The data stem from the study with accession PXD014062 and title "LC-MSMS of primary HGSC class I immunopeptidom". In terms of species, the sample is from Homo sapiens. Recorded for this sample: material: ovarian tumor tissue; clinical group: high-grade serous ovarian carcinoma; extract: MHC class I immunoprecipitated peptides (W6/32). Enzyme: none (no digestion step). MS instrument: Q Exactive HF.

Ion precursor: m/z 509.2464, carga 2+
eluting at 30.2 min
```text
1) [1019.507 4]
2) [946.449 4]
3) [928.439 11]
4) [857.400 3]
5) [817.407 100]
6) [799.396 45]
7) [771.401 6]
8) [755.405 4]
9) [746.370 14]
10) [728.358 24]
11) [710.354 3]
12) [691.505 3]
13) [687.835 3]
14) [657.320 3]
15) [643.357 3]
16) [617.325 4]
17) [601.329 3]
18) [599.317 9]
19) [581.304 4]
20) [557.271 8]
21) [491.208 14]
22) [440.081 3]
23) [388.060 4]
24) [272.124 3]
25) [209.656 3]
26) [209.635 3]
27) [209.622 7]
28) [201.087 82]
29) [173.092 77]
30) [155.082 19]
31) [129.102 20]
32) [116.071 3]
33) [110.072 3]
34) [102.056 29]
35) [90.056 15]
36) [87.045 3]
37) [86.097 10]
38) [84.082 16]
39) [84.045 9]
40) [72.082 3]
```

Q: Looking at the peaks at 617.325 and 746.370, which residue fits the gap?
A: For a gap of 129.045, the match is glutamate (E), with residue mass 129.043.

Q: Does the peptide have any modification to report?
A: No reportable modification.

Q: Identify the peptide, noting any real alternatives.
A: AEAERLEEA
P(correct): 99%

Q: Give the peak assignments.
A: 90.06 is y1 | 617.33 is y5 | 746.37 is y6 | 817.41 is y7 | 946.45 is y8 | 201.09 is b2 | 272.12 is b3 | 557.27 is b5 | 799.40 is b7 | 928.44 is b8 | 599.32 is y5-H2O | 728.36 is y6-H2O | 173.09 is a2 | 771.40 is a7 | 84.05 is imm E-H2O | 86.10 is imm L/I | 102.06 is imm E

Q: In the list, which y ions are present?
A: y1, y5, y6, y7 and y8.

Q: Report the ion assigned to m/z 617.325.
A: mz=617.325; ion=y5; description=the last 5 residues (RLEEA), charge 1+

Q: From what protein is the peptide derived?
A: ADP-ribosylation factor-like protein 4D (ARL4D, P49703), residues 104 to 112.